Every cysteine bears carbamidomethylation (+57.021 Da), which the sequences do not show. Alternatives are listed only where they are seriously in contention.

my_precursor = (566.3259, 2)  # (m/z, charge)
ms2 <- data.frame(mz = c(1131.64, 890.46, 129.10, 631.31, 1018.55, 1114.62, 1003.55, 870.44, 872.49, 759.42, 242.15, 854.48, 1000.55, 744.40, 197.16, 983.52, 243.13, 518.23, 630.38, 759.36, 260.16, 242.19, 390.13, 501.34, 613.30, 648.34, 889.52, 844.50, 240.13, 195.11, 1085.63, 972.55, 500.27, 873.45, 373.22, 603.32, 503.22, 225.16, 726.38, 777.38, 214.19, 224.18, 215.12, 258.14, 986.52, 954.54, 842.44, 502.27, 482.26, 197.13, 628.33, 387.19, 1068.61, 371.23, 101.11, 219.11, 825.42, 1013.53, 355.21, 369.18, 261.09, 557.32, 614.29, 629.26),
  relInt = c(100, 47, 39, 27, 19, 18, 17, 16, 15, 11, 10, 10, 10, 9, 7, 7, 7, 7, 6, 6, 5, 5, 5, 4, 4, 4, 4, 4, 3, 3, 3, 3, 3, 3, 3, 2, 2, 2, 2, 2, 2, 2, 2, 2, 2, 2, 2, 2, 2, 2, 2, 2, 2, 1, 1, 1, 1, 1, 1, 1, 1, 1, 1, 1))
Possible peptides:
1) KIMEEKIQI | favoured, 70%
2) KIMEEIKQI | outside chance, 25%
These differ by one swap of neighbours.
Fragment matches, assuming the first: [(260.16, "y2"), (501.34, "y4"), (630.38, "y5"), (890.46, "y7"), (1003.55, "y8"), (242.19, "b2"), (373.22, "b3"), (502.27, "b4"), (631.31, "b5"), (872.49, "b7"), (1000.55, "b8"), (242.15, "y2-H2O"), (243.13, "y2-NH3"), (986.52, "y8-NH3"), (224.18, "b2-H2O"), (225.16, "b2-NH3"), (355.21, "b3-H2O"), (613.30, "b5-H2O"), (614.29, "b5-NH3"), (854.48, "b7-H2O"), (983.52, "b8-NH3"), (101.11, "a1"), (214.19, "a2"), (603.32, "a5"), (844.50, "a7"), (972.55, "a8"), (557.32, "prec-H2O 2+"), (1131.64, "prec"), (369.18, "internal EEK-H2O"), (371.23, "internal EKI"), (387.19, "internal EEK"), (390.13, "internal MEE"), (500.27, "internal EEKI"), (503.22, "internal IMEE"), (518.23, "internal MEEK")]

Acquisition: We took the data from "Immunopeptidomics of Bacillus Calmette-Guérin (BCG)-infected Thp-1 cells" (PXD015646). The peptides were measured without protease digestion. Data were collected on Orbitrap Fusion Lumos.